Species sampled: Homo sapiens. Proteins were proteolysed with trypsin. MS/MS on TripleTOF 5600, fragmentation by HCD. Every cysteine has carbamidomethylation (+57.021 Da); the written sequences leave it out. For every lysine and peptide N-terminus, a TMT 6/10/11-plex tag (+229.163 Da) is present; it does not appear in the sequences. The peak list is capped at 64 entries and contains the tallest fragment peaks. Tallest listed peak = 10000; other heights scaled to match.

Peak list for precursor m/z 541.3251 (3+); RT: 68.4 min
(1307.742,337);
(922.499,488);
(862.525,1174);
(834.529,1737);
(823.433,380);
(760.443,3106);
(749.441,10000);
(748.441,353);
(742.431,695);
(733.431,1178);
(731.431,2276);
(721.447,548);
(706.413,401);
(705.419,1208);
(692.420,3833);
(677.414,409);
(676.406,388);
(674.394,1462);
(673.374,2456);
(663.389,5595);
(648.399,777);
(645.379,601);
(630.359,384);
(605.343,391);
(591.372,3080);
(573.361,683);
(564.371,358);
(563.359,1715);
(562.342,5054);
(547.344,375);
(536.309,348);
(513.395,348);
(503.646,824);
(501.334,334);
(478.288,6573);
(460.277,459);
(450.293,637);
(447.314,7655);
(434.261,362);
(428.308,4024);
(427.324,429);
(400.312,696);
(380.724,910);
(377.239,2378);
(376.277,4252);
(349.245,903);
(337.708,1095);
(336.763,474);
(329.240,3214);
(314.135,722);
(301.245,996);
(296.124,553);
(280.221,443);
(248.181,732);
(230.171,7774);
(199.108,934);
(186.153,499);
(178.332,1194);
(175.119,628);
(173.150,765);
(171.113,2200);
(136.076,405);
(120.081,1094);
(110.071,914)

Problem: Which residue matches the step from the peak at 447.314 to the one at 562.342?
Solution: The interval measures 115.028 and matches aspartate (D), residue mass 115.027.

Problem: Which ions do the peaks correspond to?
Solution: y1 (376.277), y2 (447.314), y3 (562.342), y4 (663.389), y5 (760.443), y5++ (380.724), b1 (377.239), b2 (478.288), b3 (591.372), b4 (692.420), b5 (749.441), b6 (862.525), y4-H2O (645.379), y5-H2O (742.431), b2-H2O (460.277), b3-H2O (573.361), b5-H2O (731.431), a1 (349.245), a2 (450.293), a5 (721.447), a6 (834.529), GL internal (171.113), PT internal (199.108), PTD-H2O internal (296.124), PTD internal (314.135), imm(F) (120.081), intact tag (230.171)

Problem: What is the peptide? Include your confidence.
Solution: FTITGLPTDAK [99%]